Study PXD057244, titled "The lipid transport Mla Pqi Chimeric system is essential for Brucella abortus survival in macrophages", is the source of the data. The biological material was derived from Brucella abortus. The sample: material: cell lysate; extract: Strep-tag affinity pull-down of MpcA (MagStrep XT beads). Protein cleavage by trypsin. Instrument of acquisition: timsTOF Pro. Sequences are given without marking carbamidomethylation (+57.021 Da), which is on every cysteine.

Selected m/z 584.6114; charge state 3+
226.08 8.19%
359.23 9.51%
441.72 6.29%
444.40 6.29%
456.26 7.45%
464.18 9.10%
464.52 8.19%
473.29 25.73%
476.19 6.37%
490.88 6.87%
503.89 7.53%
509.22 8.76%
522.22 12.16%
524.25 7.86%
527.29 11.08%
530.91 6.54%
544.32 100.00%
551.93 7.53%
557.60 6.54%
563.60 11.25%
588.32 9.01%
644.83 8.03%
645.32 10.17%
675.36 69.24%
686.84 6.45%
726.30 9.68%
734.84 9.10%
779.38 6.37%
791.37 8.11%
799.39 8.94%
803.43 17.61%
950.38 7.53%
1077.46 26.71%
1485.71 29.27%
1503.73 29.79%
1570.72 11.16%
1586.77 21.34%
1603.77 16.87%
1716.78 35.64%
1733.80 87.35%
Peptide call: M[Oxidation]TNTDKQNQMANAIR (confidence 90%)
Modified residues: oxidation on M1
Molecular formula: C68H118N24O26S2
Calculated mass: 1750.8091 Da
Error: +1.9 ppm
Bonds covered: 6 of 14
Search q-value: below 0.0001
Species: Brucella abortus
Measured neutral mass: 1750.812 Da
Fragment ions:
544.32 y5
675.36 y6
1503.73 y13
1485.71 y13-H2O
1077.46 b9
473.29 y4
1586.77 y14-H2O
803.43 y7
527.29 y5-NH3
464.18 b4
644.83 y11++
456.26 y4-NH3
686.84 y12-NH3++